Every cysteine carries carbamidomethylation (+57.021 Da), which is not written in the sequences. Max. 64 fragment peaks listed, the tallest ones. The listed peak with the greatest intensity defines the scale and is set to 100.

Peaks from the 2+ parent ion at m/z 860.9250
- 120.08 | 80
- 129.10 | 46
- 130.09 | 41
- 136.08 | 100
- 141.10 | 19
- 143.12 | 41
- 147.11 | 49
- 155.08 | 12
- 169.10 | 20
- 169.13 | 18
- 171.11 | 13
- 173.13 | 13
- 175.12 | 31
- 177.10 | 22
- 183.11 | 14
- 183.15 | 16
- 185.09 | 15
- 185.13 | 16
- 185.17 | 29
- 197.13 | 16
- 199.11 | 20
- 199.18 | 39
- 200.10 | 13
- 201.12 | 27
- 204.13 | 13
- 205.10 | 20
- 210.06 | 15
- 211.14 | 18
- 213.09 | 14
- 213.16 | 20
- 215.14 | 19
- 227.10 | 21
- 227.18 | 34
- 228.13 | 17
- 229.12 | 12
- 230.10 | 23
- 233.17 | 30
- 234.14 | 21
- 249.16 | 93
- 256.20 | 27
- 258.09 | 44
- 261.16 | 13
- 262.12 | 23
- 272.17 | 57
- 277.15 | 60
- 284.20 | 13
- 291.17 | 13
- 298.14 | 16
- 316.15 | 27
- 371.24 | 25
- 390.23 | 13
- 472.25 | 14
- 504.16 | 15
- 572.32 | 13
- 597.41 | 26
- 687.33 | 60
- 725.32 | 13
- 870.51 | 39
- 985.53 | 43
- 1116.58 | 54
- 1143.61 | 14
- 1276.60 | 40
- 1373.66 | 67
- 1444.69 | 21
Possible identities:
1. YIAPCMDSADLIVPR - 0.99
Modified residues: only the fixed ones
Elemental formula: C75H121N19O23S2
Monoisotopic mass: 1719.8324 Da
Precursor mass error: +1.8 ppm
Matched intensity: 40%
Protein: Uridine kinase (CELE_F19B6.1, H2L2A8)
Protein positions: 287-301
Organism: Caenorhabditis elegans
Ion assignments:
  175.12 y1
  272.17 y2
  371.24 y3
  597.41 y5
  870.51 y8
  985.53 y9
  1116.58 y10
  1276.60 y11
  1373.66 y12
  687.33 y12^2
  1444.69 y13
  277.15 b2
  249.16 a2
  504.16 int(PCMD)
  136.08 imm. Y

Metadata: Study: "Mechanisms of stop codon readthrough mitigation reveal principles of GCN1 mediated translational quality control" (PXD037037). Species in the dataset: Caenorhabditis elegans and Homo sapiens. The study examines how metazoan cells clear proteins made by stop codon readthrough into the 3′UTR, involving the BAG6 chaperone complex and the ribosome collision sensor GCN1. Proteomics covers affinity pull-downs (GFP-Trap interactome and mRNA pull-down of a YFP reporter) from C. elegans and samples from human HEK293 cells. Cleaved with trypsin. Fragment spectra were generated by HCD and measured on Q Exactive HF.